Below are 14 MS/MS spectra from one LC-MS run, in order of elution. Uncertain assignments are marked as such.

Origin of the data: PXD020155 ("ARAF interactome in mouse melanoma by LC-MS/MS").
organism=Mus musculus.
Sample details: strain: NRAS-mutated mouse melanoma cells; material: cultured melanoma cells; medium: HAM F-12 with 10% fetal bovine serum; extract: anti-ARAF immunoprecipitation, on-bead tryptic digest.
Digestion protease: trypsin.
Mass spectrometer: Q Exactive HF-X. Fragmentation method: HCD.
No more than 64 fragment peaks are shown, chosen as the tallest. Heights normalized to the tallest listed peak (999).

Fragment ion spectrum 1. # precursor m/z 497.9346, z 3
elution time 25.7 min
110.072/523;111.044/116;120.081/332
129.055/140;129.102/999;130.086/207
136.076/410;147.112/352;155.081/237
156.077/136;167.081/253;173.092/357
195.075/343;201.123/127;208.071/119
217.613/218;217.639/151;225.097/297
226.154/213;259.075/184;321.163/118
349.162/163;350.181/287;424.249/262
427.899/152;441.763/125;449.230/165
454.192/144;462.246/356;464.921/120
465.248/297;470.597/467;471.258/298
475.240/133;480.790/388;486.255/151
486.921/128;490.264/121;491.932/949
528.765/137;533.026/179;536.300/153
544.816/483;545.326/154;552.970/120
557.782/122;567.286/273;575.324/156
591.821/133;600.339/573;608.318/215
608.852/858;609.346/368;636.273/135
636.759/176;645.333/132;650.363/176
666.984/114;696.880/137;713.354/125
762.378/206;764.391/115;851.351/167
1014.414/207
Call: QM[+15.9949]QQIRMSLRGK (probable, 90%)
Calculated monoisotopic mass: 1490.7810 Da | Cleavages seen: 5 of 11
Peak labels: 129.102 (y1-H2O) | 130.086 (y1-NH3) | 147.112 (y1) | 259.075 (b2-NH3) | 424.249 (y7++) | 480.790 (y8++) | 491.932 (parent-H2O+++) | 544.816 (y9++) | 557.782 (b9-H2O++) | 600.339 (y10-NH3++) | 608.852 (y10++)

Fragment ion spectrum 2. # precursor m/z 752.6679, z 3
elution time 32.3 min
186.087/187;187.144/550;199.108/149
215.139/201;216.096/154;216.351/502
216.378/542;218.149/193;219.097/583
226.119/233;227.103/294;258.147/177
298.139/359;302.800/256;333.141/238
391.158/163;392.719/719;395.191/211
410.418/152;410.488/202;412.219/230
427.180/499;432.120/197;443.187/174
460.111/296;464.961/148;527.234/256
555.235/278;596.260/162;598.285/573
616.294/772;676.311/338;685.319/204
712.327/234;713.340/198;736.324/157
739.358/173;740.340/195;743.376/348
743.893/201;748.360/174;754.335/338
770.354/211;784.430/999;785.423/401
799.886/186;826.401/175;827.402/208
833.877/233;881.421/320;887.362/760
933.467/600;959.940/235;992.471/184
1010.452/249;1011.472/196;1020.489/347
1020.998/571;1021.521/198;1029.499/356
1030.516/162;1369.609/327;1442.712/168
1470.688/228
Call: ETKAADPPAENSSAPEAEQGGAE (probable, 90%)
Calculated monoisotopic mass: 2254.9826 Da | Cleavages seen: 7 of 22
Peak labels: 186.087 (internal-GGA) | 219.097 (y2) | 298.139 (internal-PAE) | 333.141 (y4) | 395.191 (internal-PPAE) | 412.219 (b4-H2O) | 427.180 (internal-PEAE) | 443.187 (y5-H2O) | 555.235 (internal-PEAEQ) | 596.260 (internal-PPAENS) | 598.285 (b6-H2O) | 616.294 (b6) | 676.311 (b14-H2O++) | 685.319 (b14++) | 713.340 (b7) | 833.877 (b17++) | 881.421 (b9) | 887.362 (y9) | 992.471 (b10-H2O) | 1010.452 (b21-H2O++) | 1369.609 (b14)

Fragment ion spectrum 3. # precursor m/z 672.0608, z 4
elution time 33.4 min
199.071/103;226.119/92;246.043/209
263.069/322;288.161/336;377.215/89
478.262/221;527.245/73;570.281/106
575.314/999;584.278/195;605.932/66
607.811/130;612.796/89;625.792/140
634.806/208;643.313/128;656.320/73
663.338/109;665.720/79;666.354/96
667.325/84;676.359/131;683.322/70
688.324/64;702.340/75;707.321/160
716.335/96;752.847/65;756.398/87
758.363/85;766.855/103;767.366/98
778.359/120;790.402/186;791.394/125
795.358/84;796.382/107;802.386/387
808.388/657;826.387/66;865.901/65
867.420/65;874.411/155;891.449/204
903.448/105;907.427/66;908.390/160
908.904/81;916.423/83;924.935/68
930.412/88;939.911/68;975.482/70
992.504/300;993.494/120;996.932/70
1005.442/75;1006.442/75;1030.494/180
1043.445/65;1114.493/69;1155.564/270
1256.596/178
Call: DM[+15.9949]PTGRQPETYHTYTTNTPTTTR (probable, 90%)
Calculated monoisotopic mass: 2684.2137 Da | Cleavages seen: 10 of 22
Peak labels: 199.071 (b2-CH4SO) | 226.119 (internal-QP) | 263.069 (b2) | 288.161 (y5++) | 377.215 (y3) | 478.262 (y4) | 575.314 (y5) | 676.359 (y6) | 688.324 (y12-H2O++) | 790.402 (y7) | 808.388 (y21+++) | 874.411 (y8-NH3) | 891.449 (y8) | 939.911 (b16-NH3++) | 975.482 (y9-NH3) | 992.504 (y9) | 996.932 (b17-NH3++) | 1005.442 (b17++) | 1155.564 (y10) | 1256.596 (y11)

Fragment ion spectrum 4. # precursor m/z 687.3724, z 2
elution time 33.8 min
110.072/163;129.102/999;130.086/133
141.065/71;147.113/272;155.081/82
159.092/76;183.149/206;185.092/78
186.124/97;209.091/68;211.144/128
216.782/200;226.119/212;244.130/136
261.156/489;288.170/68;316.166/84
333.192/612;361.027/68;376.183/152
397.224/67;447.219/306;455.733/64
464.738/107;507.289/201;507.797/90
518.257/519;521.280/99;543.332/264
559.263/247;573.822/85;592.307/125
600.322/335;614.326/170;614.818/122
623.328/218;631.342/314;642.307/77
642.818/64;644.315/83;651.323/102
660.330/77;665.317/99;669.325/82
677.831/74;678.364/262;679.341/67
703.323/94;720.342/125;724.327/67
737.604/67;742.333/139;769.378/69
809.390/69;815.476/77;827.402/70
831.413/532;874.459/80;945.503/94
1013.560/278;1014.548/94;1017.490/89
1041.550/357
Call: GMRVDGSKPIWK (secure, 99%)
Calculated monoisotopic mass: 1372.7285 Da | Cleavages seen: 6 of 11
Peak labels: 129.102 (y1-H2O) | 130.086 (y1-NH3) | 147.113 (y1) | 159.092 (imm. W) | 316.166 (y2-NH3) | 333.192 (y2) | 397.224 (internal-PIW) | 455.733 (b9-H2O++) | 464.738 (b9++) | 521.280 (b10++) | 543.332 (y4) | 559.263 (b5) | 614.326 (b11++) | 678.364 (parent-H2O++) | 703.323 (b7) | 815.476 (y7) | 831.413 (b8) | 1013.560 (a10) | 1041.550 (b10)

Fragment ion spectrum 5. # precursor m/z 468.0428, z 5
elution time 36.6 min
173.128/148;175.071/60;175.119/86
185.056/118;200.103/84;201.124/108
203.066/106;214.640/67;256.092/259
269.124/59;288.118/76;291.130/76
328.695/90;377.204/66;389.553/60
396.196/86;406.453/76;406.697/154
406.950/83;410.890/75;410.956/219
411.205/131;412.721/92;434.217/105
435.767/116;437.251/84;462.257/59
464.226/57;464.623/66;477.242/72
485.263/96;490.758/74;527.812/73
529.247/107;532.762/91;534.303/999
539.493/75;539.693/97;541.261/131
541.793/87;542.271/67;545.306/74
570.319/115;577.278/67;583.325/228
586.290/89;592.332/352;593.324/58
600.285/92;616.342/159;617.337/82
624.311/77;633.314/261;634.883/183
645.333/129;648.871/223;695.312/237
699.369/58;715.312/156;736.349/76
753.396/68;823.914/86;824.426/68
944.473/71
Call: LSASEALGSAALPSHSSAISQHSK (uncertain, 60%)
Peak labels: 173.128 (a2) | 201.124 (b2) | 377.204 (y7-NH3++) | 464.226 (y9-NH3++) | 532.762 (y10-NH3++) | 541.261 (b6-H2O) | 586.290 (y5) | 624.311 (y12-H2O++) | 633.314 (y12++) | 699.369 (y6) | 753.396 (y7-NH3) | 823.914 (y17-H2O++) | 944.473 (y9)

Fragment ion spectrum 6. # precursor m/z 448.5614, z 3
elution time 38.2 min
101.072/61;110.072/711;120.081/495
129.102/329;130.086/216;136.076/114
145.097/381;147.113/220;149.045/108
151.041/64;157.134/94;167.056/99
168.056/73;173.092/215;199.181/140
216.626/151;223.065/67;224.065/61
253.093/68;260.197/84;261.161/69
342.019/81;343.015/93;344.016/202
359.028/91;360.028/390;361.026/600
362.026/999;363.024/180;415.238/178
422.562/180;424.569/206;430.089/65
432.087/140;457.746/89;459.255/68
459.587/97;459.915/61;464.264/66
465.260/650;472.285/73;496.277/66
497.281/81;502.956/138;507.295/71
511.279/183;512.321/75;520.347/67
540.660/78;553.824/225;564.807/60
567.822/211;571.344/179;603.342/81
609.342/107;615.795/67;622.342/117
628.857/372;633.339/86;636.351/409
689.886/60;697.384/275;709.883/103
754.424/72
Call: LSNDTGFHSLPR (probable, 90%)
Calculated monoisotopic mass: 1342.6630 Da | Cleavages seen: 4 of 11
Peak labels: 110.072 (imm. H) | 120.081 (imm. F) | 457.746 (y8++) | 472.285 (y4) | 609.342 (y5) | 615.795 (y11++)

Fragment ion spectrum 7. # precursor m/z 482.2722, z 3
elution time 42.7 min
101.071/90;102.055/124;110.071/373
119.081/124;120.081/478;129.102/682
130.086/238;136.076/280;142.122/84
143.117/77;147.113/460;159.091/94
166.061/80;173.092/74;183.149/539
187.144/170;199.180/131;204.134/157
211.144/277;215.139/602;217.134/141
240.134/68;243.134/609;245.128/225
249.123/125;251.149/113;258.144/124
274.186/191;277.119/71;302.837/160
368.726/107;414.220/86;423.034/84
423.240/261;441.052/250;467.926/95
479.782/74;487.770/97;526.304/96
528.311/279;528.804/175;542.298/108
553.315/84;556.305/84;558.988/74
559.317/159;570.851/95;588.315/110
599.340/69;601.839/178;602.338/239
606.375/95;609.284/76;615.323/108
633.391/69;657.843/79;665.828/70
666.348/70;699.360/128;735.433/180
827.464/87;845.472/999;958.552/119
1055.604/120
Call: IEFPLPDEKTKK (secure, 99%)
Calculated monoisotopic mass: 1443.7973 Da | Cleavages seen: 6 of 11
Peak labels: 102.055 (imm. E) | 120.081 (imm. F) | 129.102 (y1-H2O) | 130.086 (y1-NH3) | 147.113 (y1) | 215.139 (a2) | 243.134 (b2) | 423.240 (y7++) | 479.782 (y8++) | 528.311 (y9++) | 601.839 (y10++) | 602.338 (y10++ M+1) | 633.391 (y5) | 657.843 (y11-NH3++) | 827.464 (y7-H2O) | 845.472 (y7) | 958.552 (y8) | 1055.604 (y9)

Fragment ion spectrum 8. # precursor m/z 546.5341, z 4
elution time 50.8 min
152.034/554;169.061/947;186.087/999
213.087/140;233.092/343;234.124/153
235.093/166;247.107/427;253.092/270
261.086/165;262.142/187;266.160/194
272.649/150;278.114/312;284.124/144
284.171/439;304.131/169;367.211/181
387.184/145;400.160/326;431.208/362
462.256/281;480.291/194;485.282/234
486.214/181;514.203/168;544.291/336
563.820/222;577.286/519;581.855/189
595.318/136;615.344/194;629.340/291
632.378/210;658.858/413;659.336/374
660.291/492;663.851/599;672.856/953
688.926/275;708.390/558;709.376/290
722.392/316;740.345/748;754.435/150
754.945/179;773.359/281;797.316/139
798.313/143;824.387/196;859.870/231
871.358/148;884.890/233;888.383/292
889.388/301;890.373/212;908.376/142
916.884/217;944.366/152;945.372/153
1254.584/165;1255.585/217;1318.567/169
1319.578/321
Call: QRTVVTVREGMSVYDSLDK (probable, 90%)
Calculated monoisotopic mass: 2182.1052 Da | Cleavages seen: 8 of 18
Peak labels: 262.142 (y2) | 462.256 (y4) | 485.282 (b4) | 563.820 (b10++) | 577.286 (y5) | 629.340 (b11++) | 663.851 (b12-H2O++) | 672.856 (b12++) | 722.392 (b13++) | 740.345 (y6)
Another precursor seems to contribute: GQYNFDHPDAFDNDLM[+15.9949]HK/4 at m/z 545.73, with 186.087 (b2) | 284.171 (y2) | 431.208 (y3) | 544.291 (y4) | 773.359 (y6) | 888.383 (y7) | 1318.567 (y11)

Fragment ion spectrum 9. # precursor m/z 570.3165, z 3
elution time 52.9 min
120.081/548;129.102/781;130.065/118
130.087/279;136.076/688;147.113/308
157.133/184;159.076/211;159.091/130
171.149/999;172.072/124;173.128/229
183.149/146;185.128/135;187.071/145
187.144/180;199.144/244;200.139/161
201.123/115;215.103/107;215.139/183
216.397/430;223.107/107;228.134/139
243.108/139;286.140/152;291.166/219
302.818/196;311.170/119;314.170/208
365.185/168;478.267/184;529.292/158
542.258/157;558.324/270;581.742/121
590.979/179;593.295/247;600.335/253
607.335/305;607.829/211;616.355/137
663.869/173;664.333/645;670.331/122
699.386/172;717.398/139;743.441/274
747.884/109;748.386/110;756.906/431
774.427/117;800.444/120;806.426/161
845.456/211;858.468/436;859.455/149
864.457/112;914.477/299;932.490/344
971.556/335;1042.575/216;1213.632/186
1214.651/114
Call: KGLSTAEINAVEAIHR (uncertain, 45%) / RGSPVPASSGRLPASAAK (outside chance, 10%)
More than one sequence is compatible with the scan.
Peak labels for the first candidate: 558.324 (b6) | 607.335 (b12++) | 670.331 (b7-NH3) | 699.386 (b14++) | 800.444 (b8) | 914.477 (b9) | 1213.632 (b12)

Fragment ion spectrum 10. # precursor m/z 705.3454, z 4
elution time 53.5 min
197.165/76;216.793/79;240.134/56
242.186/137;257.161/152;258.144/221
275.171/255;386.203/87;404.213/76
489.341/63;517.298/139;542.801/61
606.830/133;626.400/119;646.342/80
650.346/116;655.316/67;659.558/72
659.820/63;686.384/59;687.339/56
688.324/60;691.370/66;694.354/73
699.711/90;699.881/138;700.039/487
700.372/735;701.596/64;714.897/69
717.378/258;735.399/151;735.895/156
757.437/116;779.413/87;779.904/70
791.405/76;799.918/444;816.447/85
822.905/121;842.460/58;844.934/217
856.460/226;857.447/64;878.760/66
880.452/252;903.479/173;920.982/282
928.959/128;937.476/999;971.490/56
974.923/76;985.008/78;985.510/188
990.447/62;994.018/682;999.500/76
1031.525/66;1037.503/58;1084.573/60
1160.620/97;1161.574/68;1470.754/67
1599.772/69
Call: ALKGQYNFDHPDAFDNDLMHKTLK (probable, 90%)
Calculated monoisotopic mass: 2817.3544 Da | Cleavages seen: 7 of 23
Peak labels: 489.341 (y4) | 626.400 (y5) | 757.437 (y6) | 822.905 (y14++) | 878.760 (y22+++) | 974.923 (b17++) | 1037.503 (b9)
Another precursor seems to contribute: KLNAMERQLQSVAELEQK/3 at m/z 705.71, with 242.186 (b2) | 275.171 (y2) | 404.213 (y3) | 517.298 (y4) | 646.342 (y5) | 717.378 (y6) | 816.447 (y7) | 903.479 (y8)

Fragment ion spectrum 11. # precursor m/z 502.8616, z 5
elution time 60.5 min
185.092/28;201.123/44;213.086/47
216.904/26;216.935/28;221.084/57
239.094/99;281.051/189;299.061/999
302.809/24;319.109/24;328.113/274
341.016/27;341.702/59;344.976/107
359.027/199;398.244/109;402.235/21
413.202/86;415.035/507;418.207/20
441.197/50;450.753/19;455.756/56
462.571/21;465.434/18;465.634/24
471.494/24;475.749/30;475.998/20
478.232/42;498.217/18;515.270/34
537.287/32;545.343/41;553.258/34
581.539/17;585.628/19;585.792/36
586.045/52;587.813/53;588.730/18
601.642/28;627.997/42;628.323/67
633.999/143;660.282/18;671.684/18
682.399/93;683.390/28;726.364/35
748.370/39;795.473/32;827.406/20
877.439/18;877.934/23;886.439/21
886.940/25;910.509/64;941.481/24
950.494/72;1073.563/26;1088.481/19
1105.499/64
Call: GLPDDIPFRNPNTYDIHRLEK (secure, 99%)
Calculated monoisotopic mass: 2509.2714 Da | Cleavages seen: 11 of 20
Peak labels: 328.113 (internal-PDD) | 341.702 (y5++) | 398.244 (y6++) | 441.197 (internal-LPDD) | 455.756 (y7++) | 462.571 (y11+++) | 498.217 (b5) | 515.270 (internal-PFRN) | 537.287 (y8++) | 545.343 (y4) | 587.813 (y9++) | 601.642 (y14+++) | 628.323 (parent++++) | 633.999 (y15+++) | 671.684 (y16+++) | 682.399 (y5) | 726.364 (internal-PFRNPN) | 748.370 (y18+++) | 795.473 (y6) | 910.509 (y7) | 941.481 (y15-H2O++) | 950.494 (y15++) | 1073.563 (y8)

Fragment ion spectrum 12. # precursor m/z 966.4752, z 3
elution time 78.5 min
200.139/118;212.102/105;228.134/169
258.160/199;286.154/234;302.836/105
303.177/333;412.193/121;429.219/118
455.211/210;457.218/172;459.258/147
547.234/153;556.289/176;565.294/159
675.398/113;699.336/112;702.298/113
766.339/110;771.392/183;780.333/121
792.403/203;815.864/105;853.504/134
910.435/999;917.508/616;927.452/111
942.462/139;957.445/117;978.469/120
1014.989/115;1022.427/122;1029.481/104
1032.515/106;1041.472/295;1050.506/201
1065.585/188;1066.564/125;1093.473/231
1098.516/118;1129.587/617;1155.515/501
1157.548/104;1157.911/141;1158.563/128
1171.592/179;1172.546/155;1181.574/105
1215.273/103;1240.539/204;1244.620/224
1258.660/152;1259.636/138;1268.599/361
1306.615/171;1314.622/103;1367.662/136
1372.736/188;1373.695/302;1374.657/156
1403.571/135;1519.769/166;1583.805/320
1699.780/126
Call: VWGNVGTVEWADPIEDPDPEVM[+15.9949]AKVK (probable, 90%)
Calculated monoisotopic mass: 2896.3953 Da | Cleavages seen: 8 of 25
Peak labels: 258.160 (a2) | 286.154 (b2) | 429.219 (a4) | 455.211 (internal-DPIE) | 457.218 (b4) | 459.258 (y8++) | 556.289 (b5) | 565.294 (y10++) | 792.403 (y14++) | 917.508 (y8) | 942.462 (b9) | 978.469 (y17++) | 1065.585 (y10-CH4SO) | 1129.587 (y10) | 1181.574 (b11-H2O) | 1244.620 (y11) | 1306.615 (y24++) | 1314.622 (b12) | 1583.805 (y14)

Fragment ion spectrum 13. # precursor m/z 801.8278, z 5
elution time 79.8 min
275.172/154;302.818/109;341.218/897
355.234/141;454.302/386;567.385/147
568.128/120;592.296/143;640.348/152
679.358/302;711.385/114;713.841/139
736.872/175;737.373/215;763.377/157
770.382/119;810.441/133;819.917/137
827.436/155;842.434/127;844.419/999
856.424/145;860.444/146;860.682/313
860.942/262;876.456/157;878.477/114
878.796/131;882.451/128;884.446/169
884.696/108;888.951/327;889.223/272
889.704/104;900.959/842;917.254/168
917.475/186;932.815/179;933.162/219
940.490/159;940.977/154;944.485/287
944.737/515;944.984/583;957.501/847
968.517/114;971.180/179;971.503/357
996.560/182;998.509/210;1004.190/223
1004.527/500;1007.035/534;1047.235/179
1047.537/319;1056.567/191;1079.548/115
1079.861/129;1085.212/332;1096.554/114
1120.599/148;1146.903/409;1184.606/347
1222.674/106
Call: IVQLLGQNEVDYHQKQVVILSQDSFYRVLTSEQK (secure, 99%)
Calculated monoisotopic mass: 4004.1007 Da | Cleavages seen: 18 of 33
Peak labels: 275.172 (y2) | 341.218 (b3) | 355.234 (internal-QLL) | 454.302 (b4) | 567.385 (b5) | 592.296 (y5) | 679.358 (y11++) | 736.872 (y12++) | 737.373 (y12++ M+1) | 844.419 (y14++) | 878.477 (y22+++) | 900.959 (y15++) | 932.815 (y23+++) | 957.501 (y16++) | 971.180 (y24+++) | 1004.190 (y25+++) | 1004.527 (y25+++ M+1) | 1007.035 (y17++) | 1056.567 (y18++) | 1085.212 (y27+++) | 1120.599 (y19++) | 1146.903 (y29+++) | 1184.606 (y30+++)

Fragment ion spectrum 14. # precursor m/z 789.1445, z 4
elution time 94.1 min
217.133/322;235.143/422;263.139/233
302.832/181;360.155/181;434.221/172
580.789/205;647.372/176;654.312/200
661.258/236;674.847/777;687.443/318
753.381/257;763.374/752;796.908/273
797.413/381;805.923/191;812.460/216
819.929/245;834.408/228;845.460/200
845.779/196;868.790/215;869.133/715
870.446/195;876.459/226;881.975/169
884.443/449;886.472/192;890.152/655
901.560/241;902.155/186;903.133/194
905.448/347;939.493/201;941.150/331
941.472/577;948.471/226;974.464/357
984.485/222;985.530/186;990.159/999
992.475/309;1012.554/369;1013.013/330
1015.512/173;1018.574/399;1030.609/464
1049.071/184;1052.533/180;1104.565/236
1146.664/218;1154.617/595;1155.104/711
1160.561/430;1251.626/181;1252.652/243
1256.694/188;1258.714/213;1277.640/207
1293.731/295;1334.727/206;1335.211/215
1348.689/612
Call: GQFNFDHPDAFDNELIFKTLKEITEGK (probable, 90%)
Calculated monoisotopic mass: 3152.5455 Da | Cleavages seen: 8 of 26
Peak labels: 434.221 (y4) | 647.372 (y11++) | 903.133 (y23+++) | 941.150 (b24+++) | 990.159 (y25+++) | 1018.574 (y9) | 1146.664 (y10) | 1154.617 (y20++) | 1293.731 (y11)